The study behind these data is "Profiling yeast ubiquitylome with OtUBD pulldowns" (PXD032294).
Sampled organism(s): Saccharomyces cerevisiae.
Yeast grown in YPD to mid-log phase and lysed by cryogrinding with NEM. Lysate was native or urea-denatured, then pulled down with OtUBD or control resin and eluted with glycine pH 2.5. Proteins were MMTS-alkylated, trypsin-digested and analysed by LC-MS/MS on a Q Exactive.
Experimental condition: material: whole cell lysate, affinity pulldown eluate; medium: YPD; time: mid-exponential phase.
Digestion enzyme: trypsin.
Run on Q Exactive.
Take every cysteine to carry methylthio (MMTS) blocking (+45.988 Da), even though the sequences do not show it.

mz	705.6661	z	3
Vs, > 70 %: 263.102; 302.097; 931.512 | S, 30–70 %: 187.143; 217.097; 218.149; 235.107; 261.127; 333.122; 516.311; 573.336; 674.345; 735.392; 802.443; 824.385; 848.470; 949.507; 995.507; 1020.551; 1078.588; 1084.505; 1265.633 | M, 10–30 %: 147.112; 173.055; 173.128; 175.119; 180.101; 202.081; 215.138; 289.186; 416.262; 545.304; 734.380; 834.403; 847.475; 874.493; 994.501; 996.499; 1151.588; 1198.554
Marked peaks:
mz,ion
175.119,y1
235.107,a2
263.102,b2
416.262,y4
545.304,y5
674.345,y6
802.443,y7
834.403,y15^2+
949.507,y8
1020.551,y9
1151.588,y10
1265.633,y11
Possible identities: {"FDANSSDINMAFKEEGALR": "99%"}
Modified residues: none; Chemical formula: C90H139N25O32S; Calculated mass: 2113.9739 Da; Mass error: +1.2 ppm; Explained intensity: 31%; Bonds covered: 11 of 18; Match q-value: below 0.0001; Source protein: Importin beta SMX1 (SXM1, Q04175); Position in protein: 416-434; Taxon: Saccharomyces cerevisiae; Neutral mass: 2113.976 Da; Order taken from the database: F1-D2, A3-N4, S5-I8, G16-L18